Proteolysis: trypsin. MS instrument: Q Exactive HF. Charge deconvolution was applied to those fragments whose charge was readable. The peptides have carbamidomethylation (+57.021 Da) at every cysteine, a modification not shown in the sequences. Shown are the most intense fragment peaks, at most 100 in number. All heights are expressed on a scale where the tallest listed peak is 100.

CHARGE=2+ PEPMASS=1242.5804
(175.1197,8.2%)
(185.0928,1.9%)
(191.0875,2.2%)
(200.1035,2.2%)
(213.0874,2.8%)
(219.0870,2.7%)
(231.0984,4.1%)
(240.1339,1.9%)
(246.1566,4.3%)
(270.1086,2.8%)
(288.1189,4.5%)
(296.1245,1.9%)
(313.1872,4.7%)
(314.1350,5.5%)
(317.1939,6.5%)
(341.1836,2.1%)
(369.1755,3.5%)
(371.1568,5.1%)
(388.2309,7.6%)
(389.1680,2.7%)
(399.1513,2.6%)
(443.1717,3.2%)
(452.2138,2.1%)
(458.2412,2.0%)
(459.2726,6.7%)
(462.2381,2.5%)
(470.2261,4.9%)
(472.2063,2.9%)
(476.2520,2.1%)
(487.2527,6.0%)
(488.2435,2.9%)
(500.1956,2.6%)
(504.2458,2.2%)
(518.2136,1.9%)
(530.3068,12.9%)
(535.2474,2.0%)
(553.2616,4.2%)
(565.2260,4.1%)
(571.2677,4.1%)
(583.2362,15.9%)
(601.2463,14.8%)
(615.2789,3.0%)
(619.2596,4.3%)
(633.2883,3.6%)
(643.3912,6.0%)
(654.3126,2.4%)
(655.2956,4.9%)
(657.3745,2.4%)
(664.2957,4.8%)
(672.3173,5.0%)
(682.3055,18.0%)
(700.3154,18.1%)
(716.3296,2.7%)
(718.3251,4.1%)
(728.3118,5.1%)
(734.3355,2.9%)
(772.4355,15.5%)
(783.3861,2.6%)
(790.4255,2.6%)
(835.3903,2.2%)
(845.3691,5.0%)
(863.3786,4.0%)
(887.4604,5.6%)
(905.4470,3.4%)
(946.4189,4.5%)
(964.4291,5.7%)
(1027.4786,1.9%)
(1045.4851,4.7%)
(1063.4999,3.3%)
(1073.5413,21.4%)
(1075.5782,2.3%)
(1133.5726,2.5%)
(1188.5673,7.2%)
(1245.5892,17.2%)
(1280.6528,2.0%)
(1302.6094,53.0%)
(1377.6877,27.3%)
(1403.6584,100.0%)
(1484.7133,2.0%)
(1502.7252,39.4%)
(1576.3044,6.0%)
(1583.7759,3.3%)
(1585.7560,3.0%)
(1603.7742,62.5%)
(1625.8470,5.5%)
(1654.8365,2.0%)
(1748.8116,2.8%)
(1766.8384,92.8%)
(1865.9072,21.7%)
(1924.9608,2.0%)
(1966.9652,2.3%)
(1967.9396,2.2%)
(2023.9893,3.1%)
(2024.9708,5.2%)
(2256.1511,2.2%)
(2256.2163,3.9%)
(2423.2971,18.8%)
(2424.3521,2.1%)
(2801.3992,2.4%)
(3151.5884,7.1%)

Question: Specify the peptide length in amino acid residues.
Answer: Residue count: 24.

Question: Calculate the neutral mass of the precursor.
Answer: The value is 2483.146 Da, the product of (m/z − 1.00728) and 2.

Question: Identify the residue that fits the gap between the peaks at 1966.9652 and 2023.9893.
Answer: A difference of 57.0241 is observed; it matches glycine (G), residue mass 57.0215.

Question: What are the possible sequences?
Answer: ETTEGTVYTVTGGDWDEIAAAAAR
Conf.: 0.99

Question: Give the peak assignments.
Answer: y(1)+ 175.1197, y(2)+ 246.1566, y(3)+ 317.1939, y(4)+ 388.2309, y(5)+ 459.2726, y(6)+ 530.3068, y(7)+ 643.3912, y(8)+ 772.4355, y(9)+ 887.4604, y(10)+ 1073.5413, y(11)+ 1188.5673, y(12)+ 1245.5892, y(13)+ 1302.6094, y(14)+ 1403.6584, y(15)+ 1502.7252, y(16)+ 1603.7742, y(17)+ 1766.8384, y(18)+ 1865.9072, y(19)+ 1966.9652, y(20)+ 2023.9893, b(2)+ 231.0984, b(5)+ 518.2136, b(6)+ 619.2596, b(7)+ 718.3251, y(15)-H2O+ 1484.7133, y(16)-H2O+ 1585.7560, b(2)-H2O+ 213.0874, b(3)-H2O+ 314.1350, b(5)-H2O+ 500.1956, b(6)-H2O+ 601.2463, b(7)-H2O+ 700.3154, b(8)-H2O+ 863.3786, b(9)-H2O+ 964.4291, b(10)-H2O+ 1063.4999, int. TEG-H2O 270.1086, int. TEG 288.1189, int. TTEG 389.1680

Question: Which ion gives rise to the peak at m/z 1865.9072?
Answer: The signal at m/z 1865.9072 is annotated y(18)+: the last 18 residues (VYTVTGGDWDEIAAAAAR), charge 1+.

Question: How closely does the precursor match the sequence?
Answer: Theory gives m/z 1242.5799; the error is then +0.4 ppm.

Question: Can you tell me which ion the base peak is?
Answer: m/z 1403.6584 represents y(14)+, namely the last 14 residues (TGGDWDEIAAAAAR), charge 1+.

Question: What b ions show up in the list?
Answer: b2, b5, b6 and b7.